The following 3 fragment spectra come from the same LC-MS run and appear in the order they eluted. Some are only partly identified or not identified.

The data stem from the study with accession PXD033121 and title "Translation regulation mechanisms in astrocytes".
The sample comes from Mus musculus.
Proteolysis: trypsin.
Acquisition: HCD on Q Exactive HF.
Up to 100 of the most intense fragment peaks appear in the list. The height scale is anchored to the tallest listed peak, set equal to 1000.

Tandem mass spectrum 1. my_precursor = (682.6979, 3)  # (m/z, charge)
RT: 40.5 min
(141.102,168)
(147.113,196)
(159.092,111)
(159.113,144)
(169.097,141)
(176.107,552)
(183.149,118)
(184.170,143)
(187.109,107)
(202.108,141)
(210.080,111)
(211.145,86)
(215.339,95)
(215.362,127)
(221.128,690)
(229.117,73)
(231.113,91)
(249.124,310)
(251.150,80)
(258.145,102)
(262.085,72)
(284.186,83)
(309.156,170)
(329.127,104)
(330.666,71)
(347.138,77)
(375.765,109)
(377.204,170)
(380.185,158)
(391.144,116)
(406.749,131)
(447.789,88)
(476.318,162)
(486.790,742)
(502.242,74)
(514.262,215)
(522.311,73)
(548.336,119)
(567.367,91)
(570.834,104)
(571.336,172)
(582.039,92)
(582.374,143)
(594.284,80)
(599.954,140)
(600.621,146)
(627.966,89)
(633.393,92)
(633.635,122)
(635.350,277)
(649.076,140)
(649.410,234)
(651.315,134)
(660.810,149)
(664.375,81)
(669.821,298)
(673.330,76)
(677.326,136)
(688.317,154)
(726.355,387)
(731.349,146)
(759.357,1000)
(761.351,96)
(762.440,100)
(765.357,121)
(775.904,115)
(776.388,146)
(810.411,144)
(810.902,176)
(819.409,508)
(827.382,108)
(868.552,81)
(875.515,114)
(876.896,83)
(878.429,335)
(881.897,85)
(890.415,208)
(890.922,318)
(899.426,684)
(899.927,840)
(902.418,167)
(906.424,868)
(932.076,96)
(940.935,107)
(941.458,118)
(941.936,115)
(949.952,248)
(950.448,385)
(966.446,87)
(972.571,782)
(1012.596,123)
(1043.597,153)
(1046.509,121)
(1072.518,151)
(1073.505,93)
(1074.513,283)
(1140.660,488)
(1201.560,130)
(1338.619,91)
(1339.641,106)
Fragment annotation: 147.113 is y1; 380.185 is b7^2; 486.790 is y8^2; 502.242 is b9^2; 522.311 is y9^2; 570.834 is y10^2; 633.393 is y5; 688.317 is b6; 759.357 is b7; 762.440 is y6; 875.515 is y7; 878.429 is a8; 906.424 is b8; 972.571 is y8; 1074.513 is b10; 1140.660 is y10
First choice: C[Carbamidomethyl]RVNSAAFPAPIEK[Carbamidomethyl]TISK
Probability: 65%
Other contenders: none
Measured neutral mass: 2045.072 Da

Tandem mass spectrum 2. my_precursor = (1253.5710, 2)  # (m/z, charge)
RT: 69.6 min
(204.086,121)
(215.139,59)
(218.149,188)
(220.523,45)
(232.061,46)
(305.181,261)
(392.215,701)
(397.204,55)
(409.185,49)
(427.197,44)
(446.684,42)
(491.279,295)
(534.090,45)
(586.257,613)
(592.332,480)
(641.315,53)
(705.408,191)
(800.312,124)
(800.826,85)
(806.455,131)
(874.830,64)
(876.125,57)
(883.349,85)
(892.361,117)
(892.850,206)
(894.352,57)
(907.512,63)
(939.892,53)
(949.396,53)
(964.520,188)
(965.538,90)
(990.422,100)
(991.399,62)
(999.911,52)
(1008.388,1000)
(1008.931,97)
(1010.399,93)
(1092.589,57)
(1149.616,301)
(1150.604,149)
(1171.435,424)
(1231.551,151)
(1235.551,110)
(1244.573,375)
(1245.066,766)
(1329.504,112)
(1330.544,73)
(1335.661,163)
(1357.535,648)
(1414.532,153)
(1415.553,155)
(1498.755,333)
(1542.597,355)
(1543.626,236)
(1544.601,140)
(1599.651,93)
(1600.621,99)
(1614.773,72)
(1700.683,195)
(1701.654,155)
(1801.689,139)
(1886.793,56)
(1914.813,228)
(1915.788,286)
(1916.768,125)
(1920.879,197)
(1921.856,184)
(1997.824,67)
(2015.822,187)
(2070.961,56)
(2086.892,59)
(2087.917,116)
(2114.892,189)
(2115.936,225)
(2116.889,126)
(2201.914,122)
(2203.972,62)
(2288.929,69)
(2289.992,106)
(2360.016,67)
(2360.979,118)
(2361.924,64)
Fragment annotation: no assignments
First choice: no reliable match
Measured neutral mass: 2505.127 Da

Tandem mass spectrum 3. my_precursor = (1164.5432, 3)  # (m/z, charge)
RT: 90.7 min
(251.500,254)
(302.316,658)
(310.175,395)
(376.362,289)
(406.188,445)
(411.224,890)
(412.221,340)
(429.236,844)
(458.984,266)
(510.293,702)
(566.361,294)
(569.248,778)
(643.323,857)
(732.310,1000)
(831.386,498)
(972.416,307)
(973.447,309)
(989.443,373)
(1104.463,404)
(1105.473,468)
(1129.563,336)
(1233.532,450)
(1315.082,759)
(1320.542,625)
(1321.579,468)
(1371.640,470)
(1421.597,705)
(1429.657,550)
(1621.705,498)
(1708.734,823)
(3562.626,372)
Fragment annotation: 406.188 is y3; 429.236 is internal LTVD; 569.248 is y4; 732.310 is y5; 831.386 is y6; 972.416 is y8-NH3; 989.443 is y8; 1104.463 is y9; 1105.473 is y9+i; 1233.532 is y10; 1320.542 is y11; 1371.640 is b26-H2O^2; 1421.597 is y12; 1621.705 is y14
First choice: ATLTVDKSSSTAYM[Oxidation]ELRSLTSEDSAVYYC[Carbamidomethyl]AR
Probability: 70%
Other contenders: ATLTVDKSSSATYM[Oxidation]ELRSLTSEDSAVYYC[Carbamidomethyl]AR, 10%
Measured neutral mass: 3490.608 Da